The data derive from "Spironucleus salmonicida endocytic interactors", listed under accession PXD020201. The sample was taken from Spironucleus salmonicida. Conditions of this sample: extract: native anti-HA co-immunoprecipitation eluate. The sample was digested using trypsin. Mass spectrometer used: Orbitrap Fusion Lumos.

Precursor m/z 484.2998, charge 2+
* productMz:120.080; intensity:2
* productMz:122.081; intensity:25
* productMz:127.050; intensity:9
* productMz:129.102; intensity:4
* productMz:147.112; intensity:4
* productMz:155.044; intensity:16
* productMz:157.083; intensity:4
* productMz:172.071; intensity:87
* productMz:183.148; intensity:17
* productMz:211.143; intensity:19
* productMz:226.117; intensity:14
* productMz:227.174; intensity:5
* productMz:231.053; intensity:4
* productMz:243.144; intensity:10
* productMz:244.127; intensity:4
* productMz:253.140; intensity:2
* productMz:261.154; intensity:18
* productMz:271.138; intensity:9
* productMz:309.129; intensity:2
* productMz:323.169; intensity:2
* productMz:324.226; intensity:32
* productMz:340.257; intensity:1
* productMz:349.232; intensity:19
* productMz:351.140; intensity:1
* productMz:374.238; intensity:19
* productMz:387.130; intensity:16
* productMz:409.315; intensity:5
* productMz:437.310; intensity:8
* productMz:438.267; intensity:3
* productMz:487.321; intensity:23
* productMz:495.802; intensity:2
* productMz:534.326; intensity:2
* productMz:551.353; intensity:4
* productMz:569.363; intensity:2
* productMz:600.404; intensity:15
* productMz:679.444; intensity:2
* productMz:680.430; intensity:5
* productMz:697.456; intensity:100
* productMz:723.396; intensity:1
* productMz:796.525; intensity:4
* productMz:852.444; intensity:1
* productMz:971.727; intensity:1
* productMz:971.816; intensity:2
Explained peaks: 147.112 y1; 261.154 y2; 374.238 y3; 487.321 y4; 600.404 y5; 697.456 y6; 349.232 y6(2+); 796.525 y7; 172.071 b2; 271.138 b3; 129.102 y1-H2O; 244.127 y2-NH3; 680.430 y6-NH3; 155.044 b2-NH3; 243.144 a3; 183.148 internal PI-CO; 211.143 internal PI; 227.174 internal IL; 324.226 internal PIL; 340.257 internal ILL; 437.310 internal PILL; 551.353 internal PILLN
Proposed sequence: GNVPILLNK
Match confidence: 99%
Runners-up: none
Precursor error: -1.2 ppm
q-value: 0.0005
Observed mass: 966.585 Da
Stretches of unproven order: G1-N2